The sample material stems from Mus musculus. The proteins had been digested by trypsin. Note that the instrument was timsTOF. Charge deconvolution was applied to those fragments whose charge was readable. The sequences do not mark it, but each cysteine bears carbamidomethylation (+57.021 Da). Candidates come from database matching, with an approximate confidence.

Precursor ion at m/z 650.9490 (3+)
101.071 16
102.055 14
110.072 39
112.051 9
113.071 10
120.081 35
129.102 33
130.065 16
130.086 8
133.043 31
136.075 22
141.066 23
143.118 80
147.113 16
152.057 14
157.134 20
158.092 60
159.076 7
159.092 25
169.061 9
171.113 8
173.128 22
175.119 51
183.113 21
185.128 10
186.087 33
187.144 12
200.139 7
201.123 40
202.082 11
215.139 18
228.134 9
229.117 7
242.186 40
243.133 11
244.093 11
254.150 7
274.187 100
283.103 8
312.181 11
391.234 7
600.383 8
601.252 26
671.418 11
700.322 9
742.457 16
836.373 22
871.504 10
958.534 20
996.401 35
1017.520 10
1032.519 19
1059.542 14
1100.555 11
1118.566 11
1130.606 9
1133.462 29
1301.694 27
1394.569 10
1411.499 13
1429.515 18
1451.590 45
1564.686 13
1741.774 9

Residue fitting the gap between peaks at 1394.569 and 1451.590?
The step is 57.021; glycine (G) has residue mass 57.021 and matches it.

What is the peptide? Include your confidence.
NANSLGGGFHCWTCDVR (confidence 0.99)

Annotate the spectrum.
110.072 → H immonium
120.081 → F immonium
133.043 → C(cam) immonium
158.092 → a2
159.092 → W immonium
169.061 → b2-NH3
175.119 → y1
186.087 → b2
228.134 → int LGG
274.187 → y2
283.103 → b3-NH3
836.373 → y6
996.401 → y7
1133.462 → y8
1394.569 → y11
1451.590 → y12
1564.686 → y13

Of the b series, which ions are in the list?
b2.

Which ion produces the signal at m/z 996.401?
Peak at m/z 996.401, assigned y7: the last 7 residues (CWTCDVR), charge 1+.